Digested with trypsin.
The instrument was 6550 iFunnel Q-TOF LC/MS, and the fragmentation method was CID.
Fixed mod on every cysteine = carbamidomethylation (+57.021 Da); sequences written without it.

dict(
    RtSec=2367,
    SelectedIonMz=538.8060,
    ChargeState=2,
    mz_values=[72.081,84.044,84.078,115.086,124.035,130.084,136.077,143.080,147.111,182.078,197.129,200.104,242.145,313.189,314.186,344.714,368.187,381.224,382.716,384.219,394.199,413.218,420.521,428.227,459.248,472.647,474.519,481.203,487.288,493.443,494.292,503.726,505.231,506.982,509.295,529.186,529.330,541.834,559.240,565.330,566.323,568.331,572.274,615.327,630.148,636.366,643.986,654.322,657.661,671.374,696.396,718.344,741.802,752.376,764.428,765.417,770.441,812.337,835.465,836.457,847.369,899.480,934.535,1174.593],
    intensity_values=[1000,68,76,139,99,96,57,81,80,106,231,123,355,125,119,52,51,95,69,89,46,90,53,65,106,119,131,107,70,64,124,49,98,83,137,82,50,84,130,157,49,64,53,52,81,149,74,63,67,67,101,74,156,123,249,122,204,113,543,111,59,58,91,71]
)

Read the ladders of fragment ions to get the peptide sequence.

Precursor: m/z 538.8060; charge: 2+; neutral mass: 1075.597 Da.

In the y series, reading runs from the C-terminus and begins at water plus a proton (19.018):
y1 147.111: +128.093 = K
y ion 494.292: +347.181 = residues not identified by this step
y ion 565.330: +71.038 = A
y ion 636.366: +71.036 = A
y ion 764.428: +128.062 = Q
y ion 835.465: +71.037 = A
y ion 934.535: +99.070 = V
Between the last y ion and the whole peptide (MH+): 142.07 = a mass that would fit A + A

b series, read from the N-terminus, beginning at a proton (1.007):
b2 143.080: +142.073 = a mass that would fit A + A
b3 242.145: +99.065 = V
b4 313.189: +71.044 = A
b ion 696.396: +383.207 = residues not identified by this step
Step from the final b ion to the whole peptide (MH+ - H2O): 362.20 = residues not identified by this step

From b 696.396, y 494.292 and the neutral mass: 113.08 = L/I
From b 696.396, y 147.111 and the neutral mass: 234.11 = possibly A + Y, or F + S, or H + P

Partial sequence: [gap 142.073]VAQAAL[gap 234.11]K. L is written for L/I.

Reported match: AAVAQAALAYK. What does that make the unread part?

142.073: AA, 142.074 by calculation
234.11: AY, 234.100 by calculation
The peptide's calculated mass is 1075.603 Da.

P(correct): 0.99
Fragment ions: Imm-V = 72.081, Imm-Q-17 = 84.044, a(2) = 115.086, y(1)-17 = 130.084, Imm-Y = 136.077, b(2) = 143.080, y(1) = 147.111, b(3) = 242.145, b(4) = 313.189, y(7)^2 = 382.716, int. QAAL = 384.219, y(9)-17^2 = 459.248, y(4) = 494.292, y(5) = 565.330, y(6) = 636.366, b(8) = 696.396, y(7) = 764.428, y(8) = 835.465, y(9) = 934.535